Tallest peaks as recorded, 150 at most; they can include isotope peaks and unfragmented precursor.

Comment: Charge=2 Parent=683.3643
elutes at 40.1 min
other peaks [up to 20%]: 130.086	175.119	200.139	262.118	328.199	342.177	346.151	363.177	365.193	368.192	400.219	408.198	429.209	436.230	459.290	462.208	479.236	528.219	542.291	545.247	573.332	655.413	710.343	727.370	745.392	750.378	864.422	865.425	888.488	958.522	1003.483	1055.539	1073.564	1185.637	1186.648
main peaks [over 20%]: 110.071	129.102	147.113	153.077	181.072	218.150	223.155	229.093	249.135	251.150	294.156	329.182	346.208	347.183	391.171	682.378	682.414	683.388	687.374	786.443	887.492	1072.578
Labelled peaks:
110.07 → immonium H
129.10 → y1-H2O
130.09 → y1-NH3
147.11 → y1
153.08 → a1
181.07 → b1
200.14 → y2-H2O
218.15 → y2
229.09 → internal NN
294.16 → b2
328.20 → y3-H2O
329.18 → y3-NH3
342.18 → internal NNL
346.21 → y3
391.17 → b3-NH3
400.22 → internal LNAT
408.20 → b3
429.21 → internal TVNN
459.29 → y4
462.21 → b4-NH3
479.24 → b4
573.33 → y5
687.37 → y6
786.44 → y7
887.49 → y8
888.49 → y8 iso1
958.52 → y9
1003.48 → b9-NH3
1055.54 → y10-NH3
1072.58 → y10
1185.64 → y11
1186.65 → y11 iso1
Leading candidate: (+43.01)-HLNATVNNLQAK [99%]
PTMs: carbamylation on the N-terminus | Elemental formula: C57H96N20O19 | Monoisotopic mass: 1364.7161 Da | Precursor error: -1.5 ppm | Taxon: Homo sapiens | Measured neutral mass: 1364.714 Da | Residues whose order the peaks leave open: none

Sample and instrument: The sample was prepared from Homo sapiens. Sample conditions: clinical group: histologically normal; time: adult; material: spinal cord; extract: basic reversed-phase peptide fractionation; method: basic reversed-phase fractionation, LTQ Orbitrap Elite; fraction: 08. Digestion protease: trypsin. Precursors were fragmented using HCD.